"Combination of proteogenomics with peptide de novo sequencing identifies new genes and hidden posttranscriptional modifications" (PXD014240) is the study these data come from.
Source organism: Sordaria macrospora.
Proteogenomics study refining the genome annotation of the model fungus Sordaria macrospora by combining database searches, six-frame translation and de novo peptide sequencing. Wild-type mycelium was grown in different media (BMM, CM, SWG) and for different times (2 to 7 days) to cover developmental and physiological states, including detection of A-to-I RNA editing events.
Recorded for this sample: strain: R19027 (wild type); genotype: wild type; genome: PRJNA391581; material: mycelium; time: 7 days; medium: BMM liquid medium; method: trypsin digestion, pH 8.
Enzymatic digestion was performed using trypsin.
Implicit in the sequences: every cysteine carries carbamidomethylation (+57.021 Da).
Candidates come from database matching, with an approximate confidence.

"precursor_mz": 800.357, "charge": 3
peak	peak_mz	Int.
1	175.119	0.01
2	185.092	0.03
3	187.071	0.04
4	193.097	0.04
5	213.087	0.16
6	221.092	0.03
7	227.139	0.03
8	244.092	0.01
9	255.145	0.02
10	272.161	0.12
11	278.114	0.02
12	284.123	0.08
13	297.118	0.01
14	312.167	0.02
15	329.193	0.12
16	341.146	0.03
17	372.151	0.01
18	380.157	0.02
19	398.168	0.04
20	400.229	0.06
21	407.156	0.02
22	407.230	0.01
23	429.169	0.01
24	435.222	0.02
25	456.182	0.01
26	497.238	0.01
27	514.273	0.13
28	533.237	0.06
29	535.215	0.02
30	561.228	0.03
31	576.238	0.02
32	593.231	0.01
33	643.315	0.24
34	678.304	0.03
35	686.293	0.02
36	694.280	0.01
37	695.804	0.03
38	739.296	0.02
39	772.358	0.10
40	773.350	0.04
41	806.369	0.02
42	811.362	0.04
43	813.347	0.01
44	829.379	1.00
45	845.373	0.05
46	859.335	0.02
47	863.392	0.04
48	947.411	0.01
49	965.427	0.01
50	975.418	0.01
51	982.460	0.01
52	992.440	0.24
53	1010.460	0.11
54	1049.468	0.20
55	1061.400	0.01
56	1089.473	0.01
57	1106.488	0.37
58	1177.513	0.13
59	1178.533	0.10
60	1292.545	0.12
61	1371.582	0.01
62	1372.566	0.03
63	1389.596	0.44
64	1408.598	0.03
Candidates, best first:
1. SALYGGEQGFPDAGGYGEENAGPR | 99%
Mods: none
Chemical formula: C103H147N29O38
Calculated monoisotopic mass: 2398.0462 Da
Share of listed intensity explained: 90%
Bond coverage: 18 of 23
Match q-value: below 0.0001
Species: Sordaria macrospora
Residues whose order the peaks leave open: S1-L3, G5-E7, G22-P23
Fragment assignments:
mz,ion
175.119,y1
185.092,internal-PD-CO
187.071,internal-GE
193.097,internal-YG-CO
213.087,internal-PD
221.092,internal-YG
244.092,internal-EN
255.145,y2-NH3
272.161,b3
278.114,internal-YGG
284.123,internal-PDA
312.167,y3-NH3
329.193,y3
341.146,internal-PDAG
372.151,internal-GGEQ
398.168,internal-PDAGG
400.229,y4
407.156,internal-YGGE
407.230,a4
435.222,b4
497.238,y5-NH3
514.273,y5
561.228,internal-PDAGGY
643.315,y6
678.304,b7
686.293,y14-H2O²⁺
772.358,y7
806.369,b8
811.362,y8-H2O
829.379,y8
845.373,b9-H2O
863.392,b9
975.418,y9-NH3
982.460,a10
992.440,y9
1010.460,b10
1049.468,y10
1089.473,y11-NH3
1106.488,y11
1177.513,y12
1292.545,y13
1371.582,y14-H2O
1372.566,y14-NH3
1389.596,y14